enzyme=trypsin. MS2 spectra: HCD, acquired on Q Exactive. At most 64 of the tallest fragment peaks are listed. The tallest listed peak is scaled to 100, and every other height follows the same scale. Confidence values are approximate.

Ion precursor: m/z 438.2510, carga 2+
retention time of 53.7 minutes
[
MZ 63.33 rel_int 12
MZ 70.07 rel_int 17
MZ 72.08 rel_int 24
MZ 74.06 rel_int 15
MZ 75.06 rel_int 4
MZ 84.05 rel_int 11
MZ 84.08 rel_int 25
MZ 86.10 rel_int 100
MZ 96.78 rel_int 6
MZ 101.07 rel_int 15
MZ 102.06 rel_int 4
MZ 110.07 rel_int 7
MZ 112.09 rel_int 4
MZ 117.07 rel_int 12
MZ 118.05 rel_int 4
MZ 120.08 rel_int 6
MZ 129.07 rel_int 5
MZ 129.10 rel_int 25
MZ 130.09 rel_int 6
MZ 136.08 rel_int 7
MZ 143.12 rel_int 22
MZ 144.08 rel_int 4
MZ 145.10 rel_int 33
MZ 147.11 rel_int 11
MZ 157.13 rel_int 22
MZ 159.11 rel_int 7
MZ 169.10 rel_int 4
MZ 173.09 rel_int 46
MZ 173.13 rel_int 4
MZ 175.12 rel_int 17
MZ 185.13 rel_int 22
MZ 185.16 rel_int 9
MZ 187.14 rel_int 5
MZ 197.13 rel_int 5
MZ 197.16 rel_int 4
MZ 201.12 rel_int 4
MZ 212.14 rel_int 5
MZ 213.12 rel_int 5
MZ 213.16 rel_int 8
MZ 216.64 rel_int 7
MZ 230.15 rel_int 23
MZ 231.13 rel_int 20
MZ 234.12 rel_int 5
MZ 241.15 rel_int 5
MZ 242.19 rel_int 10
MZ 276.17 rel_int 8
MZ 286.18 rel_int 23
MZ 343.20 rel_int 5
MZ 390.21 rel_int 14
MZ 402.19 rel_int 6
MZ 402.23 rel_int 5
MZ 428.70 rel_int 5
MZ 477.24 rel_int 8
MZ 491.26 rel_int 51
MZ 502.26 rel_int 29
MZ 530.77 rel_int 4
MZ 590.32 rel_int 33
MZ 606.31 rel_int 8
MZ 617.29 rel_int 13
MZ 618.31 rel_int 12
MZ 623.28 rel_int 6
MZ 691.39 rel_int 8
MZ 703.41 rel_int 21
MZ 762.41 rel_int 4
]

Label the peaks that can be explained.
72.08 imm V; 74.06 a1; 86.10 imm L/I; 112.09 imm R-NH3; 145.10 a2; 157.13 int(AL-CO); 173.09 b2; 173.13 int(VT-CO); 175.12 y1; 185.13 int(AL); 185.16 int(LV-CO); 201.12 int(VT); 213.16 int(LV); 276.17 y2; 286.18 b3; 343.20 y7-H2O 2+; 390.21 y4; 491.26 y5; 590.32 y6; 703.41 y7

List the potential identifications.
TALVTGGTR
Confidence: 0.99
Other possibilities: none

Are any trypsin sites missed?
No missed cleavages.

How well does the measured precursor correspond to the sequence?
The expected m/z is 438.2509, making the error +0.2 ppm.

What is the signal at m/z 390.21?
The peak at m/z 390.21 is the ion y4, which here means the last 4 residues (GGTR), charge 1+.

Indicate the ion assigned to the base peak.
Ion: imm L/I. m/z: 86.10. Corresponds to the immonium ion of leucine or isoleucine.